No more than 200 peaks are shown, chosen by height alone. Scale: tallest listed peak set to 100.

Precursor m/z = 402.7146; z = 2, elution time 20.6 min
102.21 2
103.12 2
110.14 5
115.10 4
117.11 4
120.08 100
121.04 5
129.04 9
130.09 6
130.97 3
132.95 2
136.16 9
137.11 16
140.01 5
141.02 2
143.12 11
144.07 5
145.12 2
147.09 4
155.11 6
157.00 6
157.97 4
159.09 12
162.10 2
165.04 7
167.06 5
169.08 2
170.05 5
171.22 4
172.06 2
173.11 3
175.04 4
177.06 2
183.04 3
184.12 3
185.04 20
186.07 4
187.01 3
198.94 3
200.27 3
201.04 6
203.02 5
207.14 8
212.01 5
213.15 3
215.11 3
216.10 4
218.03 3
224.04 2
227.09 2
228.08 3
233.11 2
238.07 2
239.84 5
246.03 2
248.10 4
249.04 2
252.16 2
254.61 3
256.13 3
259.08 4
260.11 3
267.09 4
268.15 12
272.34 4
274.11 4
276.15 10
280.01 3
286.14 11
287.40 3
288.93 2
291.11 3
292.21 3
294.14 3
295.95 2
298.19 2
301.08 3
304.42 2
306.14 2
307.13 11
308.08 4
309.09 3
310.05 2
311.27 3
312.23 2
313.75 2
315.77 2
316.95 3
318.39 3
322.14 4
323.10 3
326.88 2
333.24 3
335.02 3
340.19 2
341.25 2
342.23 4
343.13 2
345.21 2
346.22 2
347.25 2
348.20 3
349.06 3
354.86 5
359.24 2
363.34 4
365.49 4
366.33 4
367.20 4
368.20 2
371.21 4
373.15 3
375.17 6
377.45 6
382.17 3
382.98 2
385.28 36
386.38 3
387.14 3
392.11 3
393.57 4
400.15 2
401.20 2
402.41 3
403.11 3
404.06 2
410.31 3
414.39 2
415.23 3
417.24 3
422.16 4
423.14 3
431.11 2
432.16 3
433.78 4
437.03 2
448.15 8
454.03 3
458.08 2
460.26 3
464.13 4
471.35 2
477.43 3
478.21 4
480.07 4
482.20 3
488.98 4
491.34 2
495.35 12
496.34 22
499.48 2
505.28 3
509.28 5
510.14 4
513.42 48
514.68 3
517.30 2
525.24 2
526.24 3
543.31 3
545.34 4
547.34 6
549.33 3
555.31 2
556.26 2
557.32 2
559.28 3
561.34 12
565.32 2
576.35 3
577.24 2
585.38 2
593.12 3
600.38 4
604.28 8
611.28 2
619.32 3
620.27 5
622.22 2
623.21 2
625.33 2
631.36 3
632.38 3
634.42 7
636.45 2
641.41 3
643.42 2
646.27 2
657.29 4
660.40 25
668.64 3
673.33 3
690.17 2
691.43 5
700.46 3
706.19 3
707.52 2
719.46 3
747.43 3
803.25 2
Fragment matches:
mz,ion
185.04,y1
286.14,y2
385.28,y3
513.42,y4
660.40,y5
268.15,y2-H2O
495.35,y4-H2O
496.34,y4-NH3
120.08,immonium F
386.38,y3 M+1
Leading candidate: GSFQVTR[+10.0083]
Match confidence: confident
Chemical formula: C28[13C]6H55N7[15N]4O11 | Calculated mass: 803.4165 Da | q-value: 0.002 | From protein: Peroxisomal multifunctional enzyme type 2 (HSD17B4, P51659) | Organism: Homo sapiens | Observed mass: 803.415 Da

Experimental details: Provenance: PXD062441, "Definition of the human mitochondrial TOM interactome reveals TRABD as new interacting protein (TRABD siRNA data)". The sample analysed here came from Homo sapiens. The sample: strain: HEK293 Flp-In T-REx; material: whole cell lysate; medium: SILAC DMEM high glucose with 10% dialyzed FBS; time: 72 h after siRNA transfection; silac mix: TRABD siRNA versus non-targeting siRNA. The peptides come from proteins digested with trypsin. Fragmentation was carried out by HCD, with Orbitrap Ascend as the instrument. Fragment masses are of low resolution, good to about 0.5 m/z.